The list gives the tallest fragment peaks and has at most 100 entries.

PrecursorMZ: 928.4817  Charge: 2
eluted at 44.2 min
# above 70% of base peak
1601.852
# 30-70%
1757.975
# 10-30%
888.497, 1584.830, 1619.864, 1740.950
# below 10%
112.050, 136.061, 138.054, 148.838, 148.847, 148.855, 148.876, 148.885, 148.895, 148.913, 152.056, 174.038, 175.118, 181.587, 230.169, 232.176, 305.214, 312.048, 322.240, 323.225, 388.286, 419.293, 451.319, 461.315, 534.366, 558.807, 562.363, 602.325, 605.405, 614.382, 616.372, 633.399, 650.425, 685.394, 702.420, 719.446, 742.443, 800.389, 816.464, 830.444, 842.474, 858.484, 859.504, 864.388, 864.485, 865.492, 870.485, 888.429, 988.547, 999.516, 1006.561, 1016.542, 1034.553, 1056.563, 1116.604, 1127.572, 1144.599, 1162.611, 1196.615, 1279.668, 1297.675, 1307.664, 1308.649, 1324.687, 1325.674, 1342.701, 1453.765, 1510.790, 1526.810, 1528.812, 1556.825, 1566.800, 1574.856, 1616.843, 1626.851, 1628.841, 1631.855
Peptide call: (tmtpro)-RTAS(ph)NAEQYK(tmtpro)
Certainty: fairly confident, 90%
Calculated monoisotopic mass: 1854.9486 Da
Matched intensity: 13%
Organism: Mus musculus
Observed mass: 1854.949 Da
Peak annotations:
ion	m/z
cleaved tag	305.21
y1	451.32
b1	461.32
a2	534.37
b2	562.36
a3	605.41
y2	614.38
b3-17	616.37
b3	633.40
b4-98	702.42
y3	742.44
b5-98	816.46
b7-98	1016.54
y6	1056.56
b8-98	1144.60
y8-98	1196.62
y9-98	1297.68
b9-98	1307.66

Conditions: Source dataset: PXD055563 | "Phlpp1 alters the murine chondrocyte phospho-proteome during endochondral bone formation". Sample from Mus musculus. Experimental condition: material: chondrocytes; extract: phosphopeptide enriched (Fe-NTA); fraction: 08. The sample was digested using trypsin. The measurements were made on Orbitrap Fusion Lumos.